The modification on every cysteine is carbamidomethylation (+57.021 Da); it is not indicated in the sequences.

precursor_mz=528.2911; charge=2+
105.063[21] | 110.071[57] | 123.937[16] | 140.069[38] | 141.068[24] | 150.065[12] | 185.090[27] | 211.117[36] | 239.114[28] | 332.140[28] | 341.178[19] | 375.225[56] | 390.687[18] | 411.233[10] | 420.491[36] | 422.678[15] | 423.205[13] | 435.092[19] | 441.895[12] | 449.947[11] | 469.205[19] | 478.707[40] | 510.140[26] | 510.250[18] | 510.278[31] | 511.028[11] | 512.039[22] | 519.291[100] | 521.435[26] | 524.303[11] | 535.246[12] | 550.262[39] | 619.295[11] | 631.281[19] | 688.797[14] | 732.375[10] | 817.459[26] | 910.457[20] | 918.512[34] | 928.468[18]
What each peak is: 110.071 [imm. H], 211.117 [a2+], 239.114 [b2+], 341.178 [b6++], 375.225 [y3+], 469.205 [b4+], 519.291 [p-H2O++], 550.262 [b5-H2O+], 817.459 [y7+], 918.512 [y8+]
Best hit: HTTEVIVEK
Chance of being right: 95%
Other candidates: none in contention
Chemical formula: C46H78N12O16
Calculated monoisotopic mass: 1054.5659 Da
Explained intensity: 41%
Backbone bonds with an ion: 4 of 8
Neutral mass: 1054.568 Da
Order not shown by the fragments: T3-E4, V5-I6, V7-K9

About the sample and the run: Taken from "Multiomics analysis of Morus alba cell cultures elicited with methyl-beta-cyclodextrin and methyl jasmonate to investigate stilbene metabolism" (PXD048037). The material is from Morus alba. Sample conditions: material: suspension culture cells; extract: total protein, phenol extraction, tryptic digest. The protease used was trypsin. Data were collected with CID fragmentation on 6550 iFunnel Q-TOF LC/MS.